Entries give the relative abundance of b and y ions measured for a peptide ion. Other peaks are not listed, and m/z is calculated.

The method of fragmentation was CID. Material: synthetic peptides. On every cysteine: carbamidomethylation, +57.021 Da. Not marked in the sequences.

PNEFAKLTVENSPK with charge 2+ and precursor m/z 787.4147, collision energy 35
244.166 108 (y_2)
331.198 72 (y_3)
341.146 277 (b_3)
387.703 24 (y_7(2+))
400.719 24 (b_7(2+))
444.245 24 (y_8(2+))
445.241 156 (y_4)
488.214 180 (b_4)
500.777 24 (b_9(2+))
508.293 48 (y_9(2+))
559.251 337 (b_5)
565.298 48 (b_10(2+))
574.283 277 (y_5)
617.346 96 (y_11(2+))
665.836 24 (b_12(2+))
673.352 602 (y_6)
681.867 253 (y_12(2+))
687.346 421 (b_6)
714.362 253 (b_13(2+))
738.888 806 (y_13(2+))
774.399 674 (y_7)
800.430 169 (b_7)
887.483 999 (y_8)
901.478 229 (b_8)
1000.546 156 (b_9)
1015.578 614 (y_9)
1086.615 554 (y_10)
1129.589 241 (b_10)
1233.684 301 (y_11)
1243.632 84 (b_11)
1330.664 241 (b_12)
1362.726 144 (y_12)
1427.717 60 (b_13)

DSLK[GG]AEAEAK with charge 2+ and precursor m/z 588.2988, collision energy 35
203.066 20 (b_2)
218.150 140 (y_2)
315.166 30 (b_5(2+))
316.150 40 (b_3)
347.193 120 (y_3)
418.230 280 (y_4)
430.727 230 (y_7(2+))
479.727 20 (b_8(2+))
487.269 769 (y_8(2+))
515.246 20 (b_9(2+))
530.785 959 (y_9(2+))
547.272 260 (y_5)
558.288 360 (b_4)
618.309 999 (y_6)
629.325 110 (b_5)
758.368 140 (b_6)
829.405 110 (b_7)
860.447 410 (y_7)
958.448 200 (b_8)
973.531 30 (y_8)
1029.485 150 (b_9)

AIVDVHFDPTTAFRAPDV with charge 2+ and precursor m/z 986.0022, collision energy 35
330.166 10 (y_3)
399.224 40 (b_4)
401.203 20 (y_4)
498.292 30 (b_5)
557.304 50 (y_5)
598.801 10 (b_11(2+))
635.351 140 (b_6)
704.373 70 (y_6)
737.360 210 (y_13(2+))
775.410 60 (y_7)
782.420 170 (b_7)
785.904 80 (b_14(2+))
786.894 200 (y_14(2+))
821.423 150 (b_15(2+))
844.407 70 (y_15(2+))
869.949 30 (b_16(2+))
876.457 40 (y_8)
893.942 80 (y_16(2+))
897.446 490 (b_8)
927.463 400 (b_17(2+))
950.484 10 (y_17(2+))
977.505 20 (y_9)
1074.558 999 (y_10)
1095.547 10 (b_10)
1189.585 300 (y_11)
1196.595 10 (b_11)
1267.632 40 (b_12)
1336.653 320 (y_12)
1414.700 40 (b_13)
1473.712 200 (y_13)
1570.801 20 (b_14)
1572.781 20 (y_14)
1641.838 20 (b_15)
1687.807 20 (y_15)

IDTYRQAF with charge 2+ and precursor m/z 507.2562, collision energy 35
166.086 380 (y_1)
229.118 340 (b_2)
237.123 80 (y_2)
261.145 20 (y_4(2+))
325.169 30 (b_5(2+))
330.166 90 (b_3)
365.182 50 (y_3)
389.198 100 (b_6(2+))
393.201 340 (y_6(2+))
424.717 999 (b_7(2+))
450.714 110 (y_7(2+))
493.229 140 (b_4)
521.283 170 (y_4)
649.330 100 (b_5)
684.346 220 (y_5)
777.389 200 (b_6)
785.394 949 (y_6)
848.426 869 (b_7)
900.421 180 (y_7)

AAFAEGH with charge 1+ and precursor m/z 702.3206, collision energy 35
213.098 350 (y_2)
290.150 150 (b_3)
342.141 440 (y_3)
361.187 120 (b_4)
413.178 589 (y_4)
490.230 280 (b_5)
547.251 519 (b_6)
560.246 999 (y_5)
631.283 40 (y_6)

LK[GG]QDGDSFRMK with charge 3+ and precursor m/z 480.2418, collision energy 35
147.113 40 (y_1)
217.631 10 (y_3(2+))
242.648 90 (b_3(2+))
278.153 30 (y_2)
291.165 40 (y_4(2+))
300.161 20 (b_4(2+))
328.672 30 (b_5(2+))
334.681 999 (y_5(2+))
356.229 200 (b_2)
386.185 70 (b_6(2+))
392.195 70 (y_6(2+))
420.705 929 (y_7(2+))
429.701 50 (b_7(2+))
434.254 190 (y_3)
484.288 30 (b_3)
503.235 40 (b_8(2+))
542.248 609 (y_9(2+))
581.323 350 (y_4)
599.315 350 (b_4)
646.806 350 (b_10(2+))
656.336 110 (b_5)
663.317 919 (y_10(2+))
668.355 280 (y_5)
771.363 240 (b_6)
783.382 40 (y_6)
840.403 40 (y_7)
858.395 20 (b_7)
955.430 20 (y_8)